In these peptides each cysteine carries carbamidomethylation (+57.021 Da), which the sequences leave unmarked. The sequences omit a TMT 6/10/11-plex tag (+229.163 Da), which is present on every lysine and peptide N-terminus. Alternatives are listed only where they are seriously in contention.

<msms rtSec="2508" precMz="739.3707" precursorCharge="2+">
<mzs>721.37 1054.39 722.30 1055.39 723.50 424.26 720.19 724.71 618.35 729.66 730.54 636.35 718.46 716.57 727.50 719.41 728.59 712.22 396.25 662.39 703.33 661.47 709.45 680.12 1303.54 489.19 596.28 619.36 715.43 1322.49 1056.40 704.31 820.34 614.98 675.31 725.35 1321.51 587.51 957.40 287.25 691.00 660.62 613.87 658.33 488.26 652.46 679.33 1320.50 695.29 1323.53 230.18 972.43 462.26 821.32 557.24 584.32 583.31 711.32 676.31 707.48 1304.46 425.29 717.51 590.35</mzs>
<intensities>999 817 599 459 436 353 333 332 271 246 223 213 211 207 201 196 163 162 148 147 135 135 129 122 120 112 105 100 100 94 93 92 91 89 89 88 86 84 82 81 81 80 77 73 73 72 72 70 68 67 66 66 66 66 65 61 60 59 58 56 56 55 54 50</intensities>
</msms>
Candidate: GHPHSASSPSER
Certainty: 0.99
Runners-up: none
PTMs: only the fixed ones | Calculated mass: 1476.7272 Da | Explained intensity: 30% | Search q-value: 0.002 | Protein match: Condensin complex subunit 2 (NCAPH, Q15003) | Residues: 21-32 | Protein's organism: Homo sapiens | Precursor neutral mass: 1476.727 Da | Order not shown by the fragments: S5-A6, P9-E11
Peak annotations: 287.25 [b1] | 396.25 [a2] | 424.26 [b2] | 425.29 [b2 iso1] | 488.26 [y4] | 557.24 [y5-H2O] | 596.28 [y11^2+] | 652.46 [b11^2+] | 658.33 [b4] | 662.39 [y6] | 727.50 [b5-H2O] | 820.34 [y8] | 957.40 [y9] | 972.43 [b8-H2O] | 1054.39 [y10] | 1055.39 [y10 iso1] | 1303.54 [b11] | 1304.46 [b11 iso1]

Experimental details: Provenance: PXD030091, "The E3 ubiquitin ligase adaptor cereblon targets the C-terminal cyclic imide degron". Species in the dataset: Homo sapiens and Bos taurus. The sample: strain: HEK293T; material: cells. enzyme=trypsin. MS instrument: Orbitrap Fusion Lumos | fragmentation: CID. Low-resolution MS/MS; allow 0.5 m/z on fragment masses.